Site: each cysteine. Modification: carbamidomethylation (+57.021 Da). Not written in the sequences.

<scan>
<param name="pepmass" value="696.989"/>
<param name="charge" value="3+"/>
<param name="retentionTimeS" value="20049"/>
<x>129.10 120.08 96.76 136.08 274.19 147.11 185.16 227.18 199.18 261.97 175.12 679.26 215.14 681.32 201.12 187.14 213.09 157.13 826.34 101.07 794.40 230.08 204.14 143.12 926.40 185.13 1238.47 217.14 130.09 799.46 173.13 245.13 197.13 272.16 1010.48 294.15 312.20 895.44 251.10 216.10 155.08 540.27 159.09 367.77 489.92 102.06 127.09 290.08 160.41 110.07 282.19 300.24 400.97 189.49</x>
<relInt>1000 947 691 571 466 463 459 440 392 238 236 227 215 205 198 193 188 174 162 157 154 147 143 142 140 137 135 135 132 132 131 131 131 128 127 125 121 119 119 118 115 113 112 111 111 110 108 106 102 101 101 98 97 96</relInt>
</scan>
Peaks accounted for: 175.12 y1, 274.19 y2, 681.32 y5, 794.40 y6, 895.44 y7, 1010.48 y8, 679.26 b5, 826.34 b6, 102.06 immonium E, 120.08 immonium F, 136.08 immonium Y
Proposed peptide: REDYDFVGPDTIYEDVR, 0.99
Modified residues: none
Chemical formula: C92H133N23O33
Monoisotopic mass: 2087.9436 Da
Explained intensity: 28%
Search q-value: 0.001
Measured neutral mass: 2087.945 Da
Order taken from the database: R1-D5, V7-P9, Y13-D15

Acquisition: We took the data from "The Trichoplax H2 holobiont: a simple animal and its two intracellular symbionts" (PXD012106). Organism of origin: Trichoplax sp. H2. The peptides come from proteins digested with trypsin. These are HCD spectra acquired on Q Exactive.